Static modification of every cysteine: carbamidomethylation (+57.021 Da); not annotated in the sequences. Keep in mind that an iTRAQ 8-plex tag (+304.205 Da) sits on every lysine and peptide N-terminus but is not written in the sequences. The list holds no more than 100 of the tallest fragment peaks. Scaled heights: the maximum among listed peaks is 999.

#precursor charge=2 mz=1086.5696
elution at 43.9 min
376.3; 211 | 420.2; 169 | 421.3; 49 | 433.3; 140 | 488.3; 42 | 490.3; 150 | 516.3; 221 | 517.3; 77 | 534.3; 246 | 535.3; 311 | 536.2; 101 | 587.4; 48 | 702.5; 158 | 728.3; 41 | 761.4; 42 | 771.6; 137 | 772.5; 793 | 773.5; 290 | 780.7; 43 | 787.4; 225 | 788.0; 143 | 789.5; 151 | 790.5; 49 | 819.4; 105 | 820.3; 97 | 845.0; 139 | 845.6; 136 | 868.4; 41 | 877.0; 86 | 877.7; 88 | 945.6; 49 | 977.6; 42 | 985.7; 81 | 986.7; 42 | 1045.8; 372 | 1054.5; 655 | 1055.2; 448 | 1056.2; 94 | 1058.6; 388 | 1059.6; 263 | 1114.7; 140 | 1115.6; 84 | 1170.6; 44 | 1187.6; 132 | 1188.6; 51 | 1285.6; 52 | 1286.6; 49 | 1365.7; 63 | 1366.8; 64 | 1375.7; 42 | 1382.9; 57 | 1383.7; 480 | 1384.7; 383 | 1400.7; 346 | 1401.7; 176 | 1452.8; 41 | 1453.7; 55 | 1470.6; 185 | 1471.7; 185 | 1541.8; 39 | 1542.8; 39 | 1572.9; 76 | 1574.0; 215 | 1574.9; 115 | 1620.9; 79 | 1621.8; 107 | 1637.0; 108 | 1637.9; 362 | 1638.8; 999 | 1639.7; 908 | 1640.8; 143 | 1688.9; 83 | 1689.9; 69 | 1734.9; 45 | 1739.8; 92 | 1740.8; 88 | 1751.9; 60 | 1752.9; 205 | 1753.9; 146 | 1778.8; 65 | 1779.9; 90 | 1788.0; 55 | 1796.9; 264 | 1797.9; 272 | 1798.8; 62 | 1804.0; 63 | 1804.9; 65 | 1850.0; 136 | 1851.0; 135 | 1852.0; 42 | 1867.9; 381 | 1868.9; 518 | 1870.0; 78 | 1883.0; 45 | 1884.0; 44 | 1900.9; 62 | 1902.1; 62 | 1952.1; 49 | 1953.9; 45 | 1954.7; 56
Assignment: AGTPASPVEGNDGQTTLPR
Confidence: fairly confident
Competing matches: -
Modified residues: only the fixed ones | Precursor mass error: +5.6 ppm | Source protein: Ribosomal RNA processing 1B (Rrp1b, A0ABK0LB97) | Stretches of unproven order: P7-V8, G10-N11, G13-Q14, P18-R19
Assignments:
b(1): 376.3
b(2): 433.3
b(3)-H2O: 516.3
b(3): 534.3
y(5): 587.4
b(5): 702.5
a(6): 761.4
y(15)++ or b(6)-H2O: 771.6
y(7): 772.5
y(7) 13C: 773.5
b(6): 789.5
b(6) 13C: 790.5
b(7)-H2O: 868.4
b(8): 985.7
b(8) 13C: 986.7
y(10): 1058.6
y(10) 13C: 1059.6
b(9): 1114.7
b(9) 13C: 1115.6
y(11)-NH3: 1170.6
y(11): 1187.6
y(11) 13C: 1188.6
b(11): 1285.6
y(13)-H2O: 1365.7
y(13)-NH3: 1366.8
y(13): 1383.7
y(13) 13C: 1384.7
b(12): 1400.7
b(12) 13C: 1401.7
y(14)-H2O: 1452.8
y(14)-NH3: 1453.7
y(14): 1470.6
y(14) 13C: 1471.7
y(15): 1541.8
y(15) 13C: 1542.8
y(16)-H2O: 1620.9
y(16)-NH3: 1621.8
y(16): 1638.8
y(16) 13C: 1639.7
y(17): 1739.8
y(17) 13C: 1740.8
y(18)-H2O: 1778.8
y(18)-NH3: 1779.9
b(16): 1788.0
y(18): 1796.9
y(18) 13C: 1797.9
b(17)-H2O: 1883.0
b(17): 1900.9
b(17) 13C: 1902.1

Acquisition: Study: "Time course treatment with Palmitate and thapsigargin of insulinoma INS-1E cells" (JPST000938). The sample was obtained from Rattus rattus. Experimental condition: material: INS-1E insulinoma cells; strain: INS-1E. The sample was digested using trypsin. Which instrument and fragmentation? LTQ Orbitrap Velos and CID. Expect fragment mass errors of up to 0.5 m/z.